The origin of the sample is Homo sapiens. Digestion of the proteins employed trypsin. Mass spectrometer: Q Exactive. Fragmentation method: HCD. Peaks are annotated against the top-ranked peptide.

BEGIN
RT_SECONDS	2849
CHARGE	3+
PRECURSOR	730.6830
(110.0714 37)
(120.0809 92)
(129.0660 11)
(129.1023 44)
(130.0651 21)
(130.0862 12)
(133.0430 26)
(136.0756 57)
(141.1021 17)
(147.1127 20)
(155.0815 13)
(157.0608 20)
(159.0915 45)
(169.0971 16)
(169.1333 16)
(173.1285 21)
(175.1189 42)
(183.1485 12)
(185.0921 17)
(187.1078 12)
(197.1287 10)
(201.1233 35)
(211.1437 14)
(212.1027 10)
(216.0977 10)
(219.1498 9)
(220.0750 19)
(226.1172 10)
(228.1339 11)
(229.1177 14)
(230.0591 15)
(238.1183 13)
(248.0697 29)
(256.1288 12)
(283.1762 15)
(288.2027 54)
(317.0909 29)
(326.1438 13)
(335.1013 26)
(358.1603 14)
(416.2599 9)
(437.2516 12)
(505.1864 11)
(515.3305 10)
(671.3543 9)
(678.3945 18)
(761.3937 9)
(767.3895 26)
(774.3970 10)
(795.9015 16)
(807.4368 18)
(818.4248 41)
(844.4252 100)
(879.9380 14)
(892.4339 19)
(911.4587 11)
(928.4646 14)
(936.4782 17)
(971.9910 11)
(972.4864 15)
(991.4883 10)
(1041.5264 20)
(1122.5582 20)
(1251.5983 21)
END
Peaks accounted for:
- 175.1189: y(1)
- 288.2027: y(2)
- 416.2599: y(3)
- 515.3305: y(4)
- 678.3945: y(5)
- 807.4368: y(6)
- 936.4782: y(7)
- 1122.5582: y(8)
- 1251.5983: y(9)
- 767.3895: y(12)^2+
- 795.9015: y(13)^2+
- 844.4252: y(14)^2+
- 879.9380: y(15)^2+
- 928.4646: y(16)^2+
- 971.9910: y(17)^2+
- 248.0697: b(2)
- 335.1013: b(3)
- 230.0591: b(2)-H2O
- 317.0909: b(3)-H2O
- 133.0430: a(1)
- 220.0750: a(2)
- 141.1021: PA-CO internal
- 155.0815: PG internal
- 169.0971: PA internal
- 185.0921: SP internal
- 212.1027: GPG internal
- 226.1172: APG internal
- 228.1339: VQ internal
- 238.1183: SPA-H2O internal
- 256.1288: SPA internal
- 283.1762: PGK internal
- 437.2516: PGPGK internal
- 136.0756: imm(Y)
- 159.0915: imm(W)
- 972.4864: y(17)^2+ 13C
Proposed peptide: C[Carbamidomethyl]SSPAPGPGKEWEEYVQIR
Assignment confidence: high, 99%
Other possibilities: -
Modifications: carbamidomethylation on C1 | Calculated monoisotopic mass: 2189.0212 Da | Bonds covered: 15 of 18 | Source protein: Actin-histidine N-methyltransferase (SETD3, Q86TU7) | Position in protein: 36-54 | Species: Homo sapiens | Precursor neutral mass: 2189.027 Da